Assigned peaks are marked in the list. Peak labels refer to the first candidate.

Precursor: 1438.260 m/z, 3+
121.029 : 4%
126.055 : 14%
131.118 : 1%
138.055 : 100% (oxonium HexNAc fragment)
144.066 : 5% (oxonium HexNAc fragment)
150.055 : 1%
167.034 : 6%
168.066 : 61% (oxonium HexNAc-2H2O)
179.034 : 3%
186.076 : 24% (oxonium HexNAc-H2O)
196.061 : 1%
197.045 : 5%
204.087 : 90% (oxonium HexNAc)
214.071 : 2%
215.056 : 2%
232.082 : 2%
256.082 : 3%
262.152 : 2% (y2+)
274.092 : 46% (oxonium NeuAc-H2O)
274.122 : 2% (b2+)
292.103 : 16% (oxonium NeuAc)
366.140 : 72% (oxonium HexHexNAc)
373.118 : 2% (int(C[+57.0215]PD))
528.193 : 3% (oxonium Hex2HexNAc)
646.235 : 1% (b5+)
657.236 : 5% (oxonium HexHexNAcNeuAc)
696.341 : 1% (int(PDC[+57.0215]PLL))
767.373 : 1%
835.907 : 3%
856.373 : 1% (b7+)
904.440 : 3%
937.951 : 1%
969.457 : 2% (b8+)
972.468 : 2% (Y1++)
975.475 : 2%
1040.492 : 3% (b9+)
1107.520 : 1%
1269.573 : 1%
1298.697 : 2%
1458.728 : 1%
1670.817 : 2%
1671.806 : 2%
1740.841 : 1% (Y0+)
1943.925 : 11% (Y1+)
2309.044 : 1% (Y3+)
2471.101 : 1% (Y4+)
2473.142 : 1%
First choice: LC[+57.0215]PDC[+57.0215]PLLAPLN[+2569.9046]DSR isolated at M+2 (prob. 90%)
Molecular formula: C171H280N28O95S2
Monoisotopic mass: 4309.7381 Da
Intensity explained: 88%
Protein: Alpha-2-HS-glycoprotein (AHSG, P12763)
Residues: 145-159
Neutral mass: 4311.758 Da (M+2 peak)
Residues whose order the peaks leave open: L1-C2, P3-C5, P6-L7, P10-D13, S14-R15

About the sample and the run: Taxonomy: Homo sapiens. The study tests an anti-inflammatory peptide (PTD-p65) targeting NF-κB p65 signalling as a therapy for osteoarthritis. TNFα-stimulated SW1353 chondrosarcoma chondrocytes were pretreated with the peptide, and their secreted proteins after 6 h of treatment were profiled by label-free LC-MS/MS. Sample details: strain: SW1353. Digest: trypsin. The measurements were made on Q Exactive HF.